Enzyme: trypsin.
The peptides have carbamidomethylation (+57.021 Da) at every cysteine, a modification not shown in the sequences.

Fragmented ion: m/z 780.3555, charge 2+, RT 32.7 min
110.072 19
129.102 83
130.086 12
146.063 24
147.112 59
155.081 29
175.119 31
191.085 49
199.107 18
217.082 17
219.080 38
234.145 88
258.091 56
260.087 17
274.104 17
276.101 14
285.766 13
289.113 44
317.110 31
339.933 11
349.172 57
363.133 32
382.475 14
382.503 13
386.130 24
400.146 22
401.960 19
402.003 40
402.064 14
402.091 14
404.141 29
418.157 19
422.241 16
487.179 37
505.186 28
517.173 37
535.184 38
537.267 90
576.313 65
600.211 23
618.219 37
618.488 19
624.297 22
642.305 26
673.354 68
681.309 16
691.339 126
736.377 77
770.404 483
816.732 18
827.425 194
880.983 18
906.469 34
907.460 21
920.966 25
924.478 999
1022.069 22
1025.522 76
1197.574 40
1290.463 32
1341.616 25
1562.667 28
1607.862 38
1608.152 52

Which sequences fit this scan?
MSGSGDTPGPPNIDSK
Confidence: secure

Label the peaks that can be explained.
129.102 y1-H2O | 130.086 y1-NH3 | 147.112 y1 | 155.081 internal PG | 191.085 a2 | 199.107 internal TP | 217.082 internal DT | 219.080 b2 | 234.145 y2 | 258.091 b3-H2O | 260.087 internal SGD | 274.104 internal GDT | 276.101 b3 | 289.113 internal SGSG | 317.110 internal GSGD | 349.172 y3 | 363.133 b4 | 422.241 internal PPNI | 517.173 b6-H2O | 535.184 b6 | 537.267 internal PPNID | 576.313 internal PGPPNI | 618.219 b7-H2O | 624.297 internal PPNIDS | 673.354 y6 | 770.404 y7 | 827.425 y8 | 906.469 y9-H2O | 907.460 y9-NH3 | 924.478 y9 | 1025.522 y10 | 1197.574 y12 | 1341.616 y14